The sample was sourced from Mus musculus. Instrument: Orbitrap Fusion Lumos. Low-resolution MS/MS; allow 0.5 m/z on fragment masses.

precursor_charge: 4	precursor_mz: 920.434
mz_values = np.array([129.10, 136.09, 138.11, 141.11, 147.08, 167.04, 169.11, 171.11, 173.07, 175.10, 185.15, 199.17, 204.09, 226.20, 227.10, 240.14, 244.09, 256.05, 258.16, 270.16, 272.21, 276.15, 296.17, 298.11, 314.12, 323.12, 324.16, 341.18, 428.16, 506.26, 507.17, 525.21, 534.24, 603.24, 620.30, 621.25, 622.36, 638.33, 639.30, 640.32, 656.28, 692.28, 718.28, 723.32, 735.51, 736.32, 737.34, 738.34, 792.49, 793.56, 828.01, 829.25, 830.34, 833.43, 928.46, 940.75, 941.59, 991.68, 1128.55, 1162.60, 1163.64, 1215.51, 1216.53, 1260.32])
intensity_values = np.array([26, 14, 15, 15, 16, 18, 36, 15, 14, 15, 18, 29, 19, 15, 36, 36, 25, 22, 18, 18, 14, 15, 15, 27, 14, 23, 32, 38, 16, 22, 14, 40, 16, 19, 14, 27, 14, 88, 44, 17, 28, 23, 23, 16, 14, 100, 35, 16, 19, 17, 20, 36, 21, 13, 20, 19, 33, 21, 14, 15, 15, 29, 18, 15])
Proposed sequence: RS[Phospho]PLSDPPSQDPTPAATPEAPSAISTVVHATDEEK 0.70 / RSPLS[Phospho]DPPSQDPTPAATPEAPSAISTVVHATDEEK 0.15 / RSPLSDPPS[Phospho]QDPTPAATPEAPSAISTVVHATDEEK 0.05
The peaks do not settle the modification site.
Protein match: Transforming acidic coiled-coil-containing protein 2 (Tacc2, Q9JJG0)
Fragment matches, taking the likeliest candidate: 129.10 [a1 or y1-H2O], 147.08 [y1], 226.20 [b2-H3PO4], 258.16 [y2-H2O], 276.15 [y2], 296.17 [a2], 323.12 [b3-H3PO4], 324.16 [b2], 506.26 [a4], 534.24 [b4], 603.24 [b5-H2O or y5-H2O], 621.25 [y5 or b5], 638.33 [b6-H3PO4], 639.30 [b6-H3PO4 isotope], 692.28 [y6], 718.28 [b6-H2O], 736.32 [b6], 737.34 [b6 isotope], 792.49 [y15²⁺], 828.01 [y16²⁺], 829.25 [y7], 830.34 [y7 isotope], 833.43 [b7], 928.46 [y8], 991.68 [y19²⁺], 1128.55 [y10], 1162.60 [b11-H3PO4], 1215.51 [y11], 1216.53 [y11 isotope]